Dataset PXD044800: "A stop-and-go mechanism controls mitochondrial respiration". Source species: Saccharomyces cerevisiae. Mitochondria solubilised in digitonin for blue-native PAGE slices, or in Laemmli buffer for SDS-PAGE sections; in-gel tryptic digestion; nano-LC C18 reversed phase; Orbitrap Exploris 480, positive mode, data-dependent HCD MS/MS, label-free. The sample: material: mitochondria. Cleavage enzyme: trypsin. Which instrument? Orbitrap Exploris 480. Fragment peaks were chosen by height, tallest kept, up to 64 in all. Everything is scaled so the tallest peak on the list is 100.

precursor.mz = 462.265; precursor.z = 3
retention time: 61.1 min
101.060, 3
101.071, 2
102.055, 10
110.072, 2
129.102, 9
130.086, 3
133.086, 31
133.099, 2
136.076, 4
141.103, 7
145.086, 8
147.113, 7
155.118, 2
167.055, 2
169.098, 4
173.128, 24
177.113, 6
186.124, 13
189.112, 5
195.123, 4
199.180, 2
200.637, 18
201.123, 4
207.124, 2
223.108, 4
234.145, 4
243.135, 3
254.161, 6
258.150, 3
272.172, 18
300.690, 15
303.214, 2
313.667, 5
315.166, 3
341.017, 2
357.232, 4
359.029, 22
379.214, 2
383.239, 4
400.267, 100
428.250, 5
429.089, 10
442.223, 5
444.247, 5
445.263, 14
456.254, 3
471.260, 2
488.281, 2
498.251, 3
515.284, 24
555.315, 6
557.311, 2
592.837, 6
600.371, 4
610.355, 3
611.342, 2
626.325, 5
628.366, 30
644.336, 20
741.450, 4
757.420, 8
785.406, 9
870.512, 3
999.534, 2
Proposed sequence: TVK(cam)ELIEDPRK
How sure: 75%
Other possibilities: other 25%
Neutral mass: 1383.773 Da
Fragment ions:
101.060, 3 "?"
101.071, 2 "?"
102.055, 10 "immonium E"
110.072, 2 "?"
129.102, 9 "y1-H2O"
130.086, 3 "y1-NH3"
133.086, 31 "?"
133.099, 2 "?"
136.076, 4 "?"
141.103, 7 "?"
145.086, 8 "?"
147.113, 7 "y1"
155.118, 2 "?"
167.055, 2 "?"
169.098, 4 "?"
173.128, 24 "a2"
177.113, 6 "?"
186.124, 13 "?"
189.112, 5 "?"
195.123, 4 "?"
199.180, 2 "?"
200.637, 18 "y3 2+"
201.123, 4 "b2"
207.124, 2 "?"
223.108, 4 "?"
234.145, 4 "?"
243.135, 3 "EL internal"
254.161, 6 "PR internal"
258.150, 3 "?"
272.172, 18 "?"
300.690, 15 "?"
303.214, 2 "y2"
313.667, 5 "y5-H2O 2+"
315.166, 3 "K(cam)E internal"
341.017, 2 "?"
357.232, 4 "?"
359.029, 22 "?"
379.214, 2 "y6 2+"
383.239, 4 "y3-NH3"
400.267, 100 "y3"
428.250, 5 "K(cam)EL internal"
429.089, 10 "?"
442.223, 5 "?"
444.247, 5 "?"
445.263, 14 "?"
456.254, 3 "?"
471.260, 2 "?"
488.281, 2 "?"
498.251, 3 "b4-NH3"
515.284, 24 "b4"
555.315, 6 "?"
557.311, 2 "?"
592.837, 6 "y9 2+"
600.371, 4 "a5"
610.355, 3 "b5-H2O"
611.342, 2 "b5-NH3"
626.325, 5 "y5-H2O"
628.366, 30 "b5"
644.336, 20 "y5"
741.450, 4 "b6"
757.420, 8 "y6"
785.406, 9 "?"
870.512, 3 "y7"
999.534, 2 "?"